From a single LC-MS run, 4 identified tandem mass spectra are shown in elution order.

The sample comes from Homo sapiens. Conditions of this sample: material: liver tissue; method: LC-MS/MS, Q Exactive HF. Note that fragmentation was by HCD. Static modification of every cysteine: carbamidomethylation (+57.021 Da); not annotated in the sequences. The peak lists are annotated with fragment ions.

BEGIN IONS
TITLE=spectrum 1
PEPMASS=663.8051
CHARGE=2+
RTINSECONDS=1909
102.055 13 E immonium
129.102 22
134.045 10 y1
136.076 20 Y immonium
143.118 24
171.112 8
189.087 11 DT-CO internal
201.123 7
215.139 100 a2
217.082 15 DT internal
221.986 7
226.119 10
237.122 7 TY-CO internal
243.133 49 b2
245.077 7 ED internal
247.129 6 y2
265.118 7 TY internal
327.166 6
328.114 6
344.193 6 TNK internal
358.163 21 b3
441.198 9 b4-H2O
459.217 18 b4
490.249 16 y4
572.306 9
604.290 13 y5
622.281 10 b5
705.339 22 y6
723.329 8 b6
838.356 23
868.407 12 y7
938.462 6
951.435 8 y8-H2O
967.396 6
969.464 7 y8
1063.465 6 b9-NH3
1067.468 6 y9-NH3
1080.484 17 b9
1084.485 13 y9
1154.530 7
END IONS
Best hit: LEDTYTNKDLD
ID confidence: firm
Competing matches: -

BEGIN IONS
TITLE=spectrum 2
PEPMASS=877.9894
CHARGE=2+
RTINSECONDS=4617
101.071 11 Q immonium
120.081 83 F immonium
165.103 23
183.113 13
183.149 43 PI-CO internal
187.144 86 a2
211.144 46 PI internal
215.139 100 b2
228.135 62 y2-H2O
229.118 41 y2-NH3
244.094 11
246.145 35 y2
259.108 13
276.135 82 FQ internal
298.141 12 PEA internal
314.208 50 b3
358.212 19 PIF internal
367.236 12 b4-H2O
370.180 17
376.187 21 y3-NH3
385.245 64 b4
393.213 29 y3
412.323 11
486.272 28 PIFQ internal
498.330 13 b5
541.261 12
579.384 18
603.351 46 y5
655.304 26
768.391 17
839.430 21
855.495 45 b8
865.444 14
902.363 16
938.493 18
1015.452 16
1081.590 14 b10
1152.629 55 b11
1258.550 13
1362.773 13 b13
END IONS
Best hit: TIVAINKDPEAPIFQV
ID confidence: firm
Competing matches: -

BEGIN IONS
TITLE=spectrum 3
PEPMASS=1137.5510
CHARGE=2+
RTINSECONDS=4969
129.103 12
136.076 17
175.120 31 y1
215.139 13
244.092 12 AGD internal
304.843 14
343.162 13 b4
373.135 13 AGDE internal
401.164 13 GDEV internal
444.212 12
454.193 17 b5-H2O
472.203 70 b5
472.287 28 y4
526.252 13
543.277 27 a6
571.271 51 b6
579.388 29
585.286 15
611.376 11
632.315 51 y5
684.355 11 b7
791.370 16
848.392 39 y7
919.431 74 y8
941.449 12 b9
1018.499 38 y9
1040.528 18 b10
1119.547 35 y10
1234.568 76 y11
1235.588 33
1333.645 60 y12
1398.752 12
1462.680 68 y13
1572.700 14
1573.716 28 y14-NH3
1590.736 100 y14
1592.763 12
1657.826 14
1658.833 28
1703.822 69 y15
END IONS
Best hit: VAGDEVIQEVDTVASECPSLR
ID confidence: firm
Competing matches: -

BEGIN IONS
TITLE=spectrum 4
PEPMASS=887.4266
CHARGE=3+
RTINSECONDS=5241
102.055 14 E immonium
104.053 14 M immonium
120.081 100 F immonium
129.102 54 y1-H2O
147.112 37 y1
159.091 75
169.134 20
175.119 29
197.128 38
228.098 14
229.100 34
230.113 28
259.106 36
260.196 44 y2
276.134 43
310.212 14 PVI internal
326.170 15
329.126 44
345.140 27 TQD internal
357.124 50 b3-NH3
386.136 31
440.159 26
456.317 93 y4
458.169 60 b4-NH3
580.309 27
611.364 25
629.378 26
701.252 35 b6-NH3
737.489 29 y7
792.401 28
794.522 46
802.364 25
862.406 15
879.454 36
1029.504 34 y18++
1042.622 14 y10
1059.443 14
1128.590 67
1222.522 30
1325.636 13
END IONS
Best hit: CNVTQDMLCTHEETFGPLAPVIK
ID confidence: good
Competing matches: -